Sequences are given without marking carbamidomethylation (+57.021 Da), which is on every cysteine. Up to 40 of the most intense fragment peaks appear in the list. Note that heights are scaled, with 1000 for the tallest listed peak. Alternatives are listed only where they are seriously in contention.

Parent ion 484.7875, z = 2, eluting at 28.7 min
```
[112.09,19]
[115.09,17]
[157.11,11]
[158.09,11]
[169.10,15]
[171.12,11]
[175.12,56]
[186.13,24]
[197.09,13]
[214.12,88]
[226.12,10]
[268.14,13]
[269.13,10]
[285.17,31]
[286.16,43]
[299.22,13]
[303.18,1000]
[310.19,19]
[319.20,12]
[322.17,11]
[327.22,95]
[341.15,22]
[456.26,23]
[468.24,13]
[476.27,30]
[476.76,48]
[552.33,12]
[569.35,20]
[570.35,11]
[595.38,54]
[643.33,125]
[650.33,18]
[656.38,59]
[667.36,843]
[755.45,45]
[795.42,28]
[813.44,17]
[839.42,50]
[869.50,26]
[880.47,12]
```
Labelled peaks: 319.20 is y3 +TAK, 456.26 is y4 +H, 569.35 is y5 +I, 656.38 is y6 +S, 755.45 is y7 +V, 869.50 is y8 +N, 214.12 is b2 +VN, 552.33 is y5-NH3, 197.09 is b2-NH3, 186.13 is a2, 476.27 is precursor-NH3++
Sequence: VNVSIHTAK - 0.90
Calculated monoisotopic mass: 967.5451 Da; Mass error: +15.8 ppm; Intensity explained: 12%; Bond coverage: 6 of 8; Source protein: Small ribosomal subunit protein uS3 (rpsC, A0A1D2KUI7); Protein's organism: Brochothrix thermosphacta

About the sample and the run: Sample conditions: material: bacterial cells; medium: meat simulation medium; time: exponential growth phase. Enzyme used for proteolysis: trypsin. Acquisition: HCD on Q Exactive HF-X.